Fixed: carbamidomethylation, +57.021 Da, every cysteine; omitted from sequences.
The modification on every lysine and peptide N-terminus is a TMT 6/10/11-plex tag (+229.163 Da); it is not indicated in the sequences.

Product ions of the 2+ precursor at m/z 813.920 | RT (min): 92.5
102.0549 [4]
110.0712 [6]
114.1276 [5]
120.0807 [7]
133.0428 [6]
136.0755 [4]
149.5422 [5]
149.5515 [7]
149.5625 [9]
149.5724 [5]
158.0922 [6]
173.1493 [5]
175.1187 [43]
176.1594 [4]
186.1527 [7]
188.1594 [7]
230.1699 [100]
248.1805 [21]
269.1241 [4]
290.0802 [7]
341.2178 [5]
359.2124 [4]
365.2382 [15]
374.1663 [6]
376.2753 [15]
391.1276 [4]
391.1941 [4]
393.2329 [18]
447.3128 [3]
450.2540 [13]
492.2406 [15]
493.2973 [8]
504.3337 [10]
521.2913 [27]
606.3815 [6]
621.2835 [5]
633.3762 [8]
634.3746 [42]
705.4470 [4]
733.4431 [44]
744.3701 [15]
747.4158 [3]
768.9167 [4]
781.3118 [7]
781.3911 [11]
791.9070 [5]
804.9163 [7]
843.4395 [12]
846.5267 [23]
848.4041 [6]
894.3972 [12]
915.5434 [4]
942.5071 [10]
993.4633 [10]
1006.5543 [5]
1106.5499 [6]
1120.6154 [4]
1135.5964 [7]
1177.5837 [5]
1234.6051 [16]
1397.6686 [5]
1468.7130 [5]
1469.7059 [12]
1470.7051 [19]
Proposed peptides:
- YGALVICETSER	very strong, 99%
Molecular formula: C67[13C]4H116N17[15N]O23S
Calculated mass: 1625.8286 Da
Share of listed intensity explained: 66%
Backbone bonds with an ion: 10 of 11
Fragment annotation: 230.1699 is intact tag | 733.4431 is b5 | 175.1187 is y1 | 634.3746 is b4 | 521.2913 is b3 | 846.5267 is b6 | 393.2329 is b1 | 1234.6051 is y11 | 492.2406 is y4 | 365.2382 is a1 | 450.2540 is b2 | 894.3972 is y7 | 993.4633 is y8 | 493.2973 is a3 | 804.9163 is parent-18^2 | 290.0802 is int. CE | 1135.5964 is b8 | 781.3118 is y6 | 133.0428 is C(cam) immonium | 1106.5499 is y9 | 374.1663 is y3-17 | 606.3815 is a4 | 158.0922 is y1-17 | 1006.5543 is b7 | 1177.5837 is y10 | 621.2835 is y5 | 341.2178 is int. GALV | 136.0755 is Y immonium | 391.1276 is int. CET | 705.4470 is a5 | 391.1941 is y3 | 102.0549 is E immonium

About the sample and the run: The biological source of the sample is Sus scrofa domesticus. Sample details: strain: Large White; material: myocardial tissue. The protein sample was treated with trypsin for digestion. Spectra from Orbitrap Fusion, fragmentation method HCD.